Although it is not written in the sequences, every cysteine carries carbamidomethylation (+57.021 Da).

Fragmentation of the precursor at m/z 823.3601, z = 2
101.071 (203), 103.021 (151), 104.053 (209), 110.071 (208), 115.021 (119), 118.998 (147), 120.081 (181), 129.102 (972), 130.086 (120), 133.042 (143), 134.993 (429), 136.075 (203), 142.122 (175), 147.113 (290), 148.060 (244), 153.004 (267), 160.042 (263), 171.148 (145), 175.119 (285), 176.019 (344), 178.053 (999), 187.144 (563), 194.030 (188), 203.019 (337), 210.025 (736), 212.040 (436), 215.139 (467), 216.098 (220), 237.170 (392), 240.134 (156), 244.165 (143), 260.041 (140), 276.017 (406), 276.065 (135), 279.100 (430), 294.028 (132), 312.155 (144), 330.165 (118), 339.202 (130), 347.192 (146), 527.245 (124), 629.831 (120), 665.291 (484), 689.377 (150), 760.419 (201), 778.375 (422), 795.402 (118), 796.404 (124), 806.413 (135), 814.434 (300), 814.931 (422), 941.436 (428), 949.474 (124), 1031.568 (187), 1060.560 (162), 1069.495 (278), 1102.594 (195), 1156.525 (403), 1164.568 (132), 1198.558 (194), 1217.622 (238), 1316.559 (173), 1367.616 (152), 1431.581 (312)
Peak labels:
101.071 → immonium Q
104.053 → immonium M
133.042 → immonium C(cam)
136.075 → immonium Y
148.060 → y1+
187.144 → a2+
215.139 → b2+
279.100 → y2+
312.155 → b3-H2O+
330.165 → b3+
665.291 → y5+
778.375 → y6+
941.436 → y7+
1069.495 → y8+
1156.525 → y9+
1316.559 → y10+
1367.616 → b11+
1431.581 → y11+
Top hit: ITDCSQYLRTEME
Confidence: 0.99
Formula: C67H108N18O26S2; Error: -4.1 ppm; Matched intensity: 31%; Bonds covered: 9 of 12; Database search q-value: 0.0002; Order not fixed by the main ion series: I1-T2, R9-E11

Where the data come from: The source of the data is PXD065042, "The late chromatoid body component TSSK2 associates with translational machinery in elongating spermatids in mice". Species of origin: Mus musculus. The sample: strain: C57BL/6; material: testis lysate; treatment: anti-TSSK2 immunoprecipitation; extract: co-immunoprecipitation on Protein G beads. For digestion, trypsin was used. Mass spectrometer Q Exactive HF, fragmentation HCD.